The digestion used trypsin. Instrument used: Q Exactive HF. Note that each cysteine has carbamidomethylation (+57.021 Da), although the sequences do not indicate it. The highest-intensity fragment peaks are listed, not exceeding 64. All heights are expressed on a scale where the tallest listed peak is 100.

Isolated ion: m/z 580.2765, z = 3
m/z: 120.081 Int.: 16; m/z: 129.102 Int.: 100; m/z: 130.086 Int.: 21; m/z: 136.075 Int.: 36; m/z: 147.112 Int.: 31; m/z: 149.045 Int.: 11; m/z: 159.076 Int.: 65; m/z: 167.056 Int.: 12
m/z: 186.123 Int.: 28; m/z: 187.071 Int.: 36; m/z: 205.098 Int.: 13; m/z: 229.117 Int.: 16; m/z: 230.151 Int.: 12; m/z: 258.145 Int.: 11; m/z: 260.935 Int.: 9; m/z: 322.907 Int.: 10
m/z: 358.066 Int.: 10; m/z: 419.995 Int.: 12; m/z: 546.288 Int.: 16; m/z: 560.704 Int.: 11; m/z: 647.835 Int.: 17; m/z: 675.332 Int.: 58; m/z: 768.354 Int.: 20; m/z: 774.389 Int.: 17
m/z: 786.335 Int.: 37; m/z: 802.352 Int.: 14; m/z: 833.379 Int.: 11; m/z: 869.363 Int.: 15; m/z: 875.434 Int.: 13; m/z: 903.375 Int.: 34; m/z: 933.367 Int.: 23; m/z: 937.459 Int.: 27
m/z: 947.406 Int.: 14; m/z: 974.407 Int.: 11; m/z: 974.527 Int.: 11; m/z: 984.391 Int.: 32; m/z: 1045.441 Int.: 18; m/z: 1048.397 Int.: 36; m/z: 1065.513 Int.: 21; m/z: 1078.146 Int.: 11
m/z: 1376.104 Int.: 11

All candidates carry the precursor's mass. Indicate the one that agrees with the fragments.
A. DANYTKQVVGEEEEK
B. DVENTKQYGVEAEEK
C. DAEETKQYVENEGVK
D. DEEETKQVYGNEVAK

C = DAEETKQYVENEGVK. Series b and y, matched ions: 2 for A, 1 for B, 9 for C and 1 for D.

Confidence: 99%
What each peak is:
y(1)-18	129.102
y(1)-17	130.086
imm. Y	136.075
y(1)	147.112
a(2)	159.076
b(2)	187.071
int. VE	229.117
int. TK	230.151
y(5)	546.288
y(11)(2+)	647.835
y(6)	675.332
y(13)-17(2+)	768.354
y(7)	774.389
b(7)	802.352
y(8)	937.459
b(8)-18	947.406
y(9)	1065.513